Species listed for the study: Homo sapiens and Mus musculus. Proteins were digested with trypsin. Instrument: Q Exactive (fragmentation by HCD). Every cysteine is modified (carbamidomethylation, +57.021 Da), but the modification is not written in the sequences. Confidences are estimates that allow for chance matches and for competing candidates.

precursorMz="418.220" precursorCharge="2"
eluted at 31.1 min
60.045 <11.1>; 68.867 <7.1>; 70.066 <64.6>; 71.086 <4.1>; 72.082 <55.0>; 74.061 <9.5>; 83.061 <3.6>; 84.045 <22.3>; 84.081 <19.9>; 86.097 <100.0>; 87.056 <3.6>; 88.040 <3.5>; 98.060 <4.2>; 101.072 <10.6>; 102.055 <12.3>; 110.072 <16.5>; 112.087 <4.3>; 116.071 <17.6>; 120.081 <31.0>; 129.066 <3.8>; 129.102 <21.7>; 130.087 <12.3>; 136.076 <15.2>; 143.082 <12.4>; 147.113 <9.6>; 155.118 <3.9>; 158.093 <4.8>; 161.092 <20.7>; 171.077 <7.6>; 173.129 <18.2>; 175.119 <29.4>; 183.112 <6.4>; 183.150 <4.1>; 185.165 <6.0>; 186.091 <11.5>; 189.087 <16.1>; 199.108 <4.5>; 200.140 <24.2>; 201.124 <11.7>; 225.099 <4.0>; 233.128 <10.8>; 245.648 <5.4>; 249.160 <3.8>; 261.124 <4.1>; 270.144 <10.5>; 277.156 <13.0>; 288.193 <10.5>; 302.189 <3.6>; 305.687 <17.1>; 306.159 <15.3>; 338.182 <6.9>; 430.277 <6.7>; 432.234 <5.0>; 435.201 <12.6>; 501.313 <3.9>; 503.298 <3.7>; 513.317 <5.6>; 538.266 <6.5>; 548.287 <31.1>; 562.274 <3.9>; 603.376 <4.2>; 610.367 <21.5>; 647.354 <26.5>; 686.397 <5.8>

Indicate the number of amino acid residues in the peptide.
Its length is 7 residues.

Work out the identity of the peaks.
175.119 y1 +R | 306.159 y2 +M | 435.201 y3 +E | 548.287 y4 +L | 647.354 y5 +V | 189.087 b2 +ST | 158.093 y1-17 | 171.077 b2-18 | 270.144 b3-18 | 60.045 a1 | 161.092 a2 | 72.082 Imm-V | 74.061 Imm-T | 84.045 Imm-E-18 | 86.097 Imm-L/I | 102.055 Imm-E | 112.087 Imm-R-17

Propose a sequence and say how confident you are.
1) STVLEMR - 99%

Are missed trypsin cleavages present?
No site was missed.

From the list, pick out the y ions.
y1, y2, y3, y4 and y5.

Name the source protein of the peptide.
Kinase D-interacting substrate of 220 kDa (KIDINS220, Q9ULH0, Homo sapiens), residues 1271 to 1277.

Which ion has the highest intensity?
At m/z 86.097 the ion is Imm-L/I, which denotes the immonium ion of leucine or isoleucine.